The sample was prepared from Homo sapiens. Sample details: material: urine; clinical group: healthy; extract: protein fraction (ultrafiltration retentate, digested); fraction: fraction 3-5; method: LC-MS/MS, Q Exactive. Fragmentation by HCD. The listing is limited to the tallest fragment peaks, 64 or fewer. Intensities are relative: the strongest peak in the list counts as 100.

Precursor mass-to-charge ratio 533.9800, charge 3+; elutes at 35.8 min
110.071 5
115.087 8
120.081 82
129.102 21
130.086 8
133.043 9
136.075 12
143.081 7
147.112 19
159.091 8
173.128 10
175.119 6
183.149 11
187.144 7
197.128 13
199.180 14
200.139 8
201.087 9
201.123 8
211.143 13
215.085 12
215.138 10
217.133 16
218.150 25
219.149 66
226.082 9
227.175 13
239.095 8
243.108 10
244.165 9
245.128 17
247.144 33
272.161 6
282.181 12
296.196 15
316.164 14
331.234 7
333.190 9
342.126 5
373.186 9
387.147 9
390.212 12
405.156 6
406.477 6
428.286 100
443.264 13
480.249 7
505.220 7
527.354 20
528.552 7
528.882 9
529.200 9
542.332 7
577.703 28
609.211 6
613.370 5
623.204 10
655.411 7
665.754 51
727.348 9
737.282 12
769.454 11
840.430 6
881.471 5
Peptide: FVLTVAAENQVPLAK (confidence 90%)
Error: +9.3 ppm
Share of listed intensity explained: 58%
Bond coverage: 8 of 14
Neutral mass: 1598.918 Da
Stretches of unproven order: F1-V2, L3-E8
Peaks accounted for:
int. AA-28 115.087
imm(F) 120.081
y1-18 129.102
y1-17 130.086
int. AA 143.081
y1 147.112
int. PL-28 183.149
int. LT-28 187.144
int. VP 197.128
y2-18 200.139
int. AE 201.087
y2-17 201.123
int. PL 211.143
int. LT 215.138
y2 218.150
a2 219.149
int. NQ 243.108
b2 247.144
int. TVA 272.161
int. PLA 282.181
y3 331.234
y4 428.286
b4-18 443.264
y5 527.354
b5-18 542.332
b6-18 613.370
y6 655.411
y7 769.454
y8-17 881.471